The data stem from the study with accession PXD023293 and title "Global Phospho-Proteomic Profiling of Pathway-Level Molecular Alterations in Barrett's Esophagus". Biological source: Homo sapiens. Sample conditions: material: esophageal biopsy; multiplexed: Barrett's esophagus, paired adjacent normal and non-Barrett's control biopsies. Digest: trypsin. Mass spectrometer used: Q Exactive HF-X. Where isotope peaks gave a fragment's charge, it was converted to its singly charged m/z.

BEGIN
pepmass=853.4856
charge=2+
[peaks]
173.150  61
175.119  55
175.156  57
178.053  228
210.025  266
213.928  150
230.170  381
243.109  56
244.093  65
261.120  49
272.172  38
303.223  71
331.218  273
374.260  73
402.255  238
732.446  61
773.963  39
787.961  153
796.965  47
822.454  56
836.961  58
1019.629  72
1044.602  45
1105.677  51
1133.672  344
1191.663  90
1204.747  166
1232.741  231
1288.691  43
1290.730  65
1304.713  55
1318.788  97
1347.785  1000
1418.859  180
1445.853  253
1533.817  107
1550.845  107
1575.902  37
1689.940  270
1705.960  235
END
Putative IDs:
1) [TMT6plex]-TAPYK[TMT6plex]NVNVQN, confident
Formula: C70[13C]8H126N18[15N]2O22
Theoretical neutral mass: 1704.9565 Da
Error: +0.1 ppm
Bond coverage: 7 of 10
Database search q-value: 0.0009
Taxon: Homo sapiens
Observed mass: 1704.957 Da
Peptide ends: one end was not made by the enzyme
Annotated peaks:
m/z 230.170: intact tag
m/z 243.109: y2-H2O
m/z 244.093: y2-NH3
m/z 261.120: y2
m/z 303.223: a1
m/z 331.218: b1
m/z 374.260: a2
m/z 402.255: b2
m/z 1019.629: b5
m/z 1044.602: y7
m/z 1105.677: a6
m/z 1133.672: b6
m/z 1204.747: a7
m/z 1232.741: b7
m/z 1304.713: y9
m/z 1445.853: b9
m/z 1705.960: precursor